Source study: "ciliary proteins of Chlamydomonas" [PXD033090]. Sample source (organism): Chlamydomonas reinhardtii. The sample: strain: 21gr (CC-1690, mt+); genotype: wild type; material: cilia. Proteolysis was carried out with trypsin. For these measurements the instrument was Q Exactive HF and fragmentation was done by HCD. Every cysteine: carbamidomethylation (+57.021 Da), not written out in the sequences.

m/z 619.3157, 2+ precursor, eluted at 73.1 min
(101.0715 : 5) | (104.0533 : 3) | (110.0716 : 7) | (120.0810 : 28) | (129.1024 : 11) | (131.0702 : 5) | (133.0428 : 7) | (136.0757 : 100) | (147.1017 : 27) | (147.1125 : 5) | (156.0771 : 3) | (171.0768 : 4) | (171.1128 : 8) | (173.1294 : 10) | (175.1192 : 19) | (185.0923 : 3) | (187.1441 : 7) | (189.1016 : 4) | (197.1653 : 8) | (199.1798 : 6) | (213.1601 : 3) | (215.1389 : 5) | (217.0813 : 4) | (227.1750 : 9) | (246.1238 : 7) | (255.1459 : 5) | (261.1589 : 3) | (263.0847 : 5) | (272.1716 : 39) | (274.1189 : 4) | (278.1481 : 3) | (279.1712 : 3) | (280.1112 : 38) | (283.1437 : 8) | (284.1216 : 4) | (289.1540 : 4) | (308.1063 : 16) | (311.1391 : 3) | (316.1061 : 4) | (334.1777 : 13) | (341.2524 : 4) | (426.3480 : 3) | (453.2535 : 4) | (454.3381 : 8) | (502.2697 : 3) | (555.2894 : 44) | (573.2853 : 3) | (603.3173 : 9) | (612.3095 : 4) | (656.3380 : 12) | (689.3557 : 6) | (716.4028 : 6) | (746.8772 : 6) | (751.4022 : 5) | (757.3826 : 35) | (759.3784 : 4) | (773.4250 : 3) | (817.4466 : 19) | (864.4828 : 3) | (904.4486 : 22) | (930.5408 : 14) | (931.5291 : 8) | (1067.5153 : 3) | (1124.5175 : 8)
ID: LGYFTTPGEPR [near certain]
Modifications: none | Formula: C57H84N14O17 | Theoretical neutral mass: 1236.6139 Da | Mass error: +2.4 ppm | Explained intensity: 51% | Cleavages seen: 7 of 10 | From protein: Uncharacterized protein (CHLRE_16g682850v5, A0A2K3CUY1) | Residues: 17-27 | Organism: Chlamydomonas reinhardtii
Fragment matches:
(101.0715 : 5) (unknown) | (104.0533 : 3) (unknown) | (110.0716 : 7) (unknown) | (120.0810 : 28) (immonium F) | (129.1024 : 11) (unknown) | (131.0702 : 5) (unknown) | (133.0428 : 7) (unknown) | (136.0757 : 100) (immonium Y) | (147.1017 : 27) (unknown) | (147.1125 : 5) (unknown) | (156.0771 : 3) (unknown) | (171.0768 : 4) (unknown) | (171.1128 : 8) (b2) | (173.1294 : 10) (unknown) | (175.1192 : 19) (y1) | (185.0923 : 3) (unknown) | (187.1441 : 7) (unknown) | (189.1016 : 4) (unknown) | (197.1653 : 8) (unknown) | (199.1798 : 6) (unknown) | (213.1601 : 3) (unknown) | (215.1389 : 5) (unknown) | (217.0813 : 4) (unknown) | (227.1750 : 9) (unknown) | (246.1238 : 7) (unknown) | (255.1459 : 5) (y2-NH3) | (261.1589 : 3) (unknown) | (263.0847 : 5) (unknown) | (272.1716 : 39) (y2) | (274.1189 : 4) (unknown) | (278.1481 : 3) (y5 2+) | (279.1712 : 3) (unknown) | (280.1112 : 38) (unknown) | (283.1437 : 8) (int YF-CO) | (284.1216 : 4) (int PGE) | (289.1540 : 4) (unknown) | (308.1063 : 16) (unknown) | (311.1391 : 3) (int YF) | (316.1061 : 4) (unknown) | (334.1777 : 13) (b3) | (341.2524 : 4) (unknown) | (426.3480 : 3) (unknown) | (453.2535 : 4) (unknown) | (454.3381 : 8) (unknown) | (502.2697 : 3) (unknown) | (555.2894 : 44) (y5) | (573.2853 : 3) (unknown) | (603.3173 : 9) (unknown) | (612.3095 : 4) (unknown) | (656.3380 : 12) (y6) | (689.3557 : 6) (unknown) | (716.4028 : 6) (unknown) | (746.8772 : 6) (unknown) | (751.4022 : 5) (unknown) | (757.3826 : 35) (y7) | (759.3784 : 4) (unknown) | (773.4250 : 3) (unknown) | (817.4466 : 19) (unknown) | (864.4828 : 3) (unknown) | (904.4486 : 22) (y8) | (930.5408 : 14) (unknown) | (931.5291 : 8) (unknown) | (1067.5153 : 3) (y9) | (1124.5175 : 8) (unknown)